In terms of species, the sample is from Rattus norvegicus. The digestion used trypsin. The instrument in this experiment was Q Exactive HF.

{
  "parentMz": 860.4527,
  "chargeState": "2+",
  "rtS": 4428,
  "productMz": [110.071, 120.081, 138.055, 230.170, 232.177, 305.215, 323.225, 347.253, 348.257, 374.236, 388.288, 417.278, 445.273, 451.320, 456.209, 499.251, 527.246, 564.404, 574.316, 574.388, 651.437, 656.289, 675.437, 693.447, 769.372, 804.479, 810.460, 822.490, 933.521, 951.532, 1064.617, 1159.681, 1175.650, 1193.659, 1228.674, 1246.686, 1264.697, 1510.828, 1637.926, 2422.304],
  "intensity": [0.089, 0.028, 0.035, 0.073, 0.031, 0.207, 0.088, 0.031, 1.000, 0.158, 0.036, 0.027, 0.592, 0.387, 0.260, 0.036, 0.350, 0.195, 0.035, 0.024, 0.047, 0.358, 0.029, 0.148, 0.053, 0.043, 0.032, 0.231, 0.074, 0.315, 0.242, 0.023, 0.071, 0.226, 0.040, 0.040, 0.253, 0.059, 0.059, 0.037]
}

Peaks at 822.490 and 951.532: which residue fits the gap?
A residue mass of 129.043, that of glutamate (E), matches the observed gap of 129.042.

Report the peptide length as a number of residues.
9 residues long.

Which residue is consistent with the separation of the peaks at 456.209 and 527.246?
Peak-to-peak difference 71.037; matches alanine (A), residue mass 71.037.

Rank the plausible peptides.
(tmtpro)-C(triox)AELEEELK(tmtpro)
P(correct): 90%

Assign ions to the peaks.
451.320 = y1 | 564.404 = y2 | 693.447 = y3 | 822.490 = y4 | 951.532 = y5 | 1064.617 = y6 | 1193.659 = y7 | 1264.697 = y8 | 456.209 = b1 | 527.246 = b2 | 656.289 = b3 | 769.372 = b4 | 675.437 = y3-18 | 804.479 = y4-18 | 933.521 = y5-18 | 1175.650 = y7-18 | 1246.686 = y8-18 | 499.251 = a2 | 305.215 = whole tag

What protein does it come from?
Tropomyosin alpha-1 chain (Tpm1, P04692), residues 190 to 198.

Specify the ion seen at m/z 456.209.
m/z 456.209 is labelled b1, which refers to the first residue (C), charge 1+.

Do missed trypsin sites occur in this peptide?
No site was missed.